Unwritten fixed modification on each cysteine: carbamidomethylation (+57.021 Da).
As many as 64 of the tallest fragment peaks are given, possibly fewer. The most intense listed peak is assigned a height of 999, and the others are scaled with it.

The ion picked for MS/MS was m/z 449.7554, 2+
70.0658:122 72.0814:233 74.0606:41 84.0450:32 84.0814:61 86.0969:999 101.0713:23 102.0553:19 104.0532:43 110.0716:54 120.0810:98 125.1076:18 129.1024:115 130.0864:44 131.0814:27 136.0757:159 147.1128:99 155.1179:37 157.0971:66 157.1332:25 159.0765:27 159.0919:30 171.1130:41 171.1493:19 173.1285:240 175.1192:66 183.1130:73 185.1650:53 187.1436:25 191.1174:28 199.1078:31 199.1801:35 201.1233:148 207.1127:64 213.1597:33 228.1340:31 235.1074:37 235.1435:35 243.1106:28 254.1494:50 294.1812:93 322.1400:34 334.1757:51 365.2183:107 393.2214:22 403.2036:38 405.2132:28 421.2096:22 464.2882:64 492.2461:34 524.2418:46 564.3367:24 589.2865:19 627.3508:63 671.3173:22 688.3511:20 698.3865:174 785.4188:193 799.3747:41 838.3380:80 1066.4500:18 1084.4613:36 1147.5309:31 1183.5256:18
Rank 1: LSAYVAFK
Confidence in the match: almost certain, 99%
Modified residues: none; Formula: C44H67N9O11; Precursor error: +0.3 ppm; Explained intensity: 71%; Bond coverage: 7 of 7; Precursor neutral mass: 897.496 Da; Residues the ladder does not order: none
Fragment ions: 72.0814 -> imm. V, 84.0814 -> imm. K-NH3, 86.0969 -> imm. L/I, 120.0810 -> imm. F, 129.1024 -> y1-H2O, 130.0864 -> y1-NH3, 131.0814 -> int SA-CO, 136.0757 -> imm. Y, 147.1128 -> y1, 159.0765 -> int SA, 171.1130 -> int VA, 173.1285 -> a2, 183.1130 -> b2-H2O, 201.1233 -> b2, 207.1127 -> int AY-CO, 235.1074 -> int AY, 254.1494 -> b3-H2O, 294.1812 -> y2, 322.1400 -> int SAY, 334.1757 -> int AYV, 365.2183 -> y3, 405.2132 -> int AYVA, 421.2096 -> int SAYV, 464.2882 -> y4, 627.3508 -> y5, 698.3865 -> y6, 785.4188 -> y7

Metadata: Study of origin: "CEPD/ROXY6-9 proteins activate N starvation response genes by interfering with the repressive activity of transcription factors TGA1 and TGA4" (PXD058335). The sample was obtained from Arabidopsis thaliana. Experimental condition: strain: Col-0; material: root; treatment: biotin 150 µM, 1 h; extract: streptavidin pull-down of biotinylated proteins. Enzyme: trypsin. Instrument used: Q Exactive HF. Note that fragments of known charge are reported as if singly charged.